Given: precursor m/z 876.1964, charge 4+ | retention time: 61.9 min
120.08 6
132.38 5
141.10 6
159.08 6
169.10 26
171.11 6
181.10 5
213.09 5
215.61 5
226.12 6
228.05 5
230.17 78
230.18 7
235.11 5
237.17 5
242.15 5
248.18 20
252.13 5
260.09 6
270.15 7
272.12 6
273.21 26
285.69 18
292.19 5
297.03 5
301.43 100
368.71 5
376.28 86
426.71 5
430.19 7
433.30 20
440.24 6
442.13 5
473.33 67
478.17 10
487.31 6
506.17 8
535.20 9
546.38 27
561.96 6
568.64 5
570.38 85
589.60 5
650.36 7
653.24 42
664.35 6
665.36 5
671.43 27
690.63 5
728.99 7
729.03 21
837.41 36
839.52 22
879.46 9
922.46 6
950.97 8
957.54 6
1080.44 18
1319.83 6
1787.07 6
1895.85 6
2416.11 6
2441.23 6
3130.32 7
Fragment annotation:
y1: 376.28
y2: 473.33
y2²⁺: 237.17
y3: 570.38
y3²⁺: 285.69
y4: 671.43
y6: 839.52
b6: 879.46
b6²⁺: 440.24
b10²⁺: 664.35
b14²⁺: 837.41
b16²⁺: 922.46
b17²⁺: 950.97
b4-NH3: 650.36
int PAT-H2O: 252.13
int SGD: 260.09
int PAT: 270.15
int GVD: 272.12
imm. F: 120.08
cleaved tag: 230.17
Top candidate: (tmt)-GSHRPDYTALSSGDIGGQTGVDFDPATPPK(tmt)
Chance of being right: 0.90
Mods: a TMT 6/10/11-plex tag on the N-terminus and a TMT 6/10/11-plex tag on K30; Molecular formula: C147[13C]8H239N39[15N]2O51; Calculated mass: 3500.7578 Da; Mass error: -0.4 ppm; Share of listed intensity explained: 49%; Neutral mass: 3500.756 Da

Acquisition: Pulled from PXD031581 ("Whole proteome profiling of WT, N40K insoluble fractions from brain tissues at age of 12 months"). Sample: Mus musculus. Sample conditions: run type: fraction series; material: hippocampus; time: 12 months of age; extract: RIPA-insoluble fraction (8 M urea, 2% SDS); tmt mix: wild type and N40K transgenic; fraction: 35. Proteins were digested with trypsin. The fragmentation method was HCD, and the measurements were made on Q Exactive HF.